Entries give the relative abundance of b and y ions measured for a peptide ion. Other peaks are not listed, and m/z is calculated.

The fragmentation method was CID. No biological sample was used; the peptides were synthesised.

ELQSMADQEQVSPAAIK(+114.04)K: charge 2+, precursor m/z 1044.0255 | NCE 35
828.494 : 100 y7
741.462 : 62 y6
1498.786 : 25 y13
1259.557 : 24 b11
1427.749 : 24 y12
1184.663 : 20 y10
1312.722 : 19 y11
927.562 : 18 y8
389.251 : 17 y2
979.504 : 16 y17^2+
573.372 : 12 y4
1346.589 : 12 b12
502.335 : 11 y3
858.933 : 11 y15^2+
1055.621 : 8 y9
1716.859 : 8 y15
1160.489 : 7 b10
775.329 : 6 b7
1585.716 : 6 b15
1698.800 : 6 b16
903.388 : 5 b8
922.962 : 5 y16^2+
1629.827 : 5 y14
644.409 : 4 y5
970.973 : 4 b17^2+
1032.430 : 4 b9
371.193 : 3 b3
1514.679 : 3 b14
458.225 : 2 b4
589.265 : 2 b5
660.302 : 2 b6
714.378 : 2 y12^2+
815.417 : 2 y14^2+
656.865 : 1 y11^2+

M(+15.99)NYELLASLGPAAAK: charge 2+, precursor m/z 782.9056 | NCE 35
514.298 : 100 y6
714.414 : 67 y8
898.536 : 43 y10
457.277 : 32 y5
851.397 : 29 b7
627.382 : 27 y7
1051.513 : 25 b9
1011.620 : 24 y11
1140.662 : 23 y12
1108.534 : 22 b10
667.276 : 21 b5
1347.661 : 15 b13
938.429 : 14 b8
554.192 : 13 b4
425.149 : 12 b3
1303.726 : 7 y13
1418.698 : 7 b14
289.187 : 5 y3
262.086 : 4 b2
1276.624 : 4 b12
652.366 : 2 y13^2+
785.452 : 2 y9
360.224 : 1 y4
709.388 : 1 y14^2+

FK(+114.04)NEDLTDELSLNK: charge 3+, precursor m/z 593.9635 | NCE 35
461.272 : 100 y4
660.309 : 75 b10^2+
818.425 : 60 y7
574.356 : 59 y5
703.398 : 53 y6
760.367 : 44 b12^2+
539.246 : 40 b8^2+
817.389 : 40 b13^2+
481.733 : 34 b7^2+
861.410 : 33 b6
374.240 : 28 y3
603.767 : 28 b9^2+
460.240 : 26 y8^2+
431.209 : 23 b6^2+
261.156 : 19 y2
748.326 : 19 b5
919.473 : 19 y8
409.716 : 12 y7^2+
390.214 : 10 b2
633.299 : 10 b4
695.838 : 10 y12^2+
962.458 : 10 b7
516.782 : 8 y9^2+
504.257 : 5 b3
638.817 : 3 y11^2+
1077.485 : 3 b8
317.153 : 2 b4^2+
352.203 : 2 y6^2+
1206.527 : 2 b9

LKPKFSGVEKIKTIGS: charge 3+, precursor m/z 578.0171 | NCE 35
746.477 : 100 y7
559.824 : 4 y11^2+
242.186 : 3 b2
614.402 : 3 b5
505.298 : 2 y5
557.835 : 2 b10^2+
618.382 : 2 y6
633.359 : 2 y12^2+
697.406 : 2 y13^2+
758.456 : 1 b7
986.567 : 1 b9

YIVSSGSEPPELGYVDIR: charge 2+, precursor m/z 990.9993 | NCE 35
1158.615 : 100 y10
823.383 : 19 b8
722.383 : 10 y6
835.467 : 6 y7
1287.658 : 6 y11
852.926 : 5 y16^2+
1431.711 : 5 y13
803.391 : 4 y15^2+
1259.615 : 4 b12
403.230 : 3 y3
502.298 : 3 y4
579.811 : 3 y10^2+
964.510 : 3 y8
1061.563 : 3 y9
1374.690 : 3 y12
1518.743 : 3 y14
288.203 : 2 y2
665.362 : 2 y5
687.849 : 2 y12^2+
759.875 : 2 y14^2+
1146.531 : 2 b11
1479.700 : 2 b14
1578.769 : 2 b15
1605.776 : 2 y15
607.309 : 1 b6
694.341 : 1 b7
1693.796 : 1 b16

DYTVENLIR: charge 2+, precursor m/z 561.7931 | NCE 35
844.489 : 100 y7
644.373 : 89 y5
743.441 : 60 y6
515.330 : 40 y4
380.145 : 34 b3
479.214 : 32 b4
288.203 : 30 y2
175.119 : 28 y1
422.748 : 28 y7^2+
948.467 : 28 b8
279.098 : 26 b2
835.383 : 26 b7
504.280 : 19 y8^2+
401.287 : 15 y3
608.256 : 13 b5
722.299 : 13 b6
258.169 : 6 y4^2+
322.690 : 6 y5^2+
372.224 : 4 y6^2+

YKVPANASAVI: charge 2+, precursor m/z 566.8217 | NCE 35
501.274 : 100 b10^2+
742.409 : 33 y8
902.473 : 28 b9
391.234 : 22 b3
451.740 : 22 b9^2+
1001.541 : 20 b10
292.166 : 18 b2
841.478 : 18 y9
488.287 : 11 b4
744.404 : 7 b7
231.170 : 5 y2
673.367 : 4 b6
372.706 : 3 b7^2+
389.239 : 3 y4
460.277 : 3 y5
831.436 : 3 b8
559.324 : 2 b5
416.222 : 1 b8^2+
645.357 : 1 y7

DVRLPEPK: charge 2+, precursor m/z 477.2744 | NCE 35
419.761 : 100 y7^2+
710.383 : 99 b6
244.166 : 49 y2
147.113 : 2 y1
370.227 : 2 y6^2+
371.204 : 2 b3
470.261 : 2 y4
484.288 : 2 b4
583.345 : 2 y5
404.222 : 1 b7^2+
739.446 : 1 y6

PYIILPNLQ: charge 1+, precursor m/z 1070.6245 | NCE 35
471.256 : 100 y4
924.555 : 87 b8
600.376 : 38 b5
584.340 : 27 y5
487.292 : 15 b4
697.424 : 13 y6
811.471 : 13 b7
374.207 : 8 b3
810.508 : 7 y7